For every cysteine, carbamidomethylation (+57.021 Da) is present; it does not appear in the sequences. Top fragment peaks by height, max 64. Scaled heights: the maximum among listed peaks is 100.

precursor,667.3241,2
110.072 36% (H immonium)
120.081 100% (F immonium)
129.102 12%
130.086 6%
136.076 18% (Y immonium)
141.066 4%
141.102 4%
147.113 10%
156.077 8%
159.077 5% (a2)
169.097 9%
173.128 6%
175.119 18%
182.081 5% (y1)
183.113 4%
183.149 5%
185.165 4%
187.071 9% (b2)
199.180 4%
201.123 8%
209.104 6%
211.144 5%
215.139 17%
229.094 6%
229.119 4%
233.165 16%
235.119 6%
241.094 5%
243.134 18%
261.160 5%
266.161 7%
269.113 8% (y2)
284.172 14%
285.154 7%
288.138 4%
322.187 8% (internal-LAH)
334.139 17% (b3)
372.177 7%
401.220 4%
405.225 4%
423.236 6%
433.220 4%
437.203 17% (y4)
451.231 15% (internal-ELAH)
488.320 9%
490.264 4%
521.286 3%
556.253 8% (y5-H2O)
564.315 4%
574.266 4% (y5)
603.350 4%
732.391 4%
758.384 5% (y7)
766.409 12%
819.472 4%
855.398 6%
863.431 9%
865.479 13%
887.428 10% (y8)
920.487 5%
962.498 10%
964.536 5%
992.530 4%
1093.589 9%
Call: ADFIELAHPASY (prob. 0.99)
Modified residues: none
Molecular formula: C62H88N14O19
Precursor mass error: -1.0 ppm
Share of listed intensity explained: 43%
Bond coverage: 8 of 11
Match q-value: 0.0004
Observed mass: 1332.634 Da
Residues whose order the peaks leave open: A1-D2, L6-A7, P9-A10

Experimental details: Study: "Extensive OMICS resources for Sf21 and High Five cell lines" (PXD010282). Organisms in this study: Spodoptera frugiperda and Trichoplusia ni. Experimental condition: strain: Sf21; material: cells; extract: tryptic peptides, high pH reversed-phase prefractionated; method: MaxQuant Andromeda peak list, HCD FTMS. Proteolytic enzyme: trypsin. Fragment peaks have been charge-reduced to 1+ wherever their charge could be determined.